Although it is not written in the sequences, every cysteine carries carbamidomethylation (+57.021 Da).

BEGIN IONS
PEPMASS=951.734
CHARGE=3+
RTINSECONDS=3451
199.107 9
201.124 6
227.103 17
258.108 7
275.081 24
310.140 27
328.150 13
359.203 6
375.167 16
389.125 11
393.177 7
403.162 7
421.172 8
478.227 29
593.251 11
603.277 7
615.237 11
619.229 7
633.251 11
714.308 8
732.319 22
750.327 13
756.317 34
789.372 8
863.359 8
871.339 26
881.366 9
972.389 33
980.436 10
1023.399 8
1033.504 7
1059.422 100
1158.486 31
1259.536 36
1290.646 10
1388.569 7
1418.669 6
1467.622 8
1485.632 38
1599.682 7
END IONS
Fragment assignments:
199.107  internal-PE-CO
201.124  internal-TV
227.103  internal-PE
258.108  b3
275.081  internal-NC
310.140  internal-PET-H2O
328.150  internal-PET
389.125  internal-NCN
393.177  a4
403.162  b4-H2O
421.172  b4
478.227  y4
593.251  y5
633.251  b6-H2O
732.319  b7-H2O
750.327  b7
756.317  y6
863.359  b8-H2O
871.339  y7
881.366  b8
972.389  y8
980.436  b9
1059.422  y9
1158.486  y10
1259.536  y11
1388.569  y12
1467.622  y13-H2O
1485.632  y13
1599.682  y14
Call: EAGYETVMVNCNPETVSTDYDTSDR, probability 99%
Modified residues: only the fixed ones
Monoisotopic mass: 2852.1753 Da
Matched intensity: 86%
Bond coverage: 16 of 24
Source protein: Carbamoyl phosphate synthase large chain (carB, Q1D6Y8)
Location: 591-615
Organism: Myxococcus xanthus
Residues the ladder does not order: E1-G3, E5-V7, N10-C11, T22-R25

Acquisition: Sample origin: Myxococcus xanthus DK 1622. Experimental condition: strain: DK1622 derivative. Enzymatic digestion was performed using trypsin. Spectra were acquired on Q Exactive.